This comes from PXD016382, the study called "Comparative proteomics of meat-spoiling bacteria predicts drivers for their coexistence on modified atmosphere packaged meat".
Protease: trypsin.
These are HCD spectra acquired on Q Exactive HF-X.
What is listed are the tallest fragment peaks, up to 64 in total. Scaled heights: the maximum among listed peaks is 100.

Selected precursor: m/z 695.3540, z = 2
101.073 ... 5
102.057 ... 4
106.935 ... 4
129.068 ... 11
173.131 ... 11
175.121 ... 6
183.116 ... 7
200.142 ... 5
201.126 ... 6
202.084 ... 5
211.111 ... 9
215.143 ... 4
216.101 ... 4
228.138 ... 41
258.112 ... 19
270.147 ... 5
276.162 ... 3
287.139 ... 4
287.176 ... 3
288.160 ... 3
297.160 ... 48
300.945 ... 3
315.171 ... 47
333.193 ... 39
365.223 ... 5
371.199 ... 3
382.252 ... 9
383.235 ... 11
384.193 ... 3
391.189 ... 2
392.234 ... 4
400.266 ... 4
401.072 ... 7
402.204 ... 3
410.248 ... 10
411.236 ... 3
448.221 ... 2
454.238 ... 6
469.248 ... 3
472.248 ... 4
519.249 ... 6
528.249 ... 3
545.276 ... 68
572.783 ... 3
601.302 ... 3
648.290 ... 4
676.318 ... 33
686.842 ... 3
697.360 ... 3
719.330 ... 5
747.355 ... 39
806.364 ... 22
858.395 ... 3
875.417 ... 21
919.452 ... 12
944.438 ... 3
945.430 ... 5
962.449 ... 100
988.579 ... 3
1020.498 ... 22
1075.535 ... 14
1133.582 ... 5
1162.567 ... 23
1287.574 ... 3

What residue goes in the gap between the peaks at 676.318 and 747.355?
The distance between the peaks is 71.037, which fits the residue mass of alanine (A), 71.037.

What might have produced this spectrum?
LNSISQAMPDGTR
P(correct): 0.99

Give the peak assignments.
imm(Q) 101.07
internal SI-CO 173.13
y1 175.12
internal SI-H2O 183.12
a2 200.14
internal SI 201.13
internal NS 202.08
b2-NH3 211.11
internal SQ 216.10
b2 228.14
internal SIS-H2O 270.15
internal SQA 287.14
a3 287.18
internal SIS 288.16
b3-H2O 297.16
b3 315.17
y3 333.19
internal NSIS 402.20
b4-H2O 410.25
y4 448.22
y5-NH3 528.25
y5 545.28
y11-H2O++ 572.78
y6 676.32
p-NH3++ 686.84
b7-NH3 697.36
y7 747.36
y8-NH3 858.40
y8 875.42
y9-H2O 944.44
y9-NH3 945.43
y9 962.45
y10 1075.54
y11 1162.57
Looks chimeric with: GAEITISAEGADEK, charge 2, m/z 695.85; its peaks: b2 129.07, b3 258.11, b4 371.20, y3 391.19, b5 472.25, y5 519.25, y6 648.29, y7 719.33, y8 806.36, y9 919.45, y10 1020.50, y11 1133.58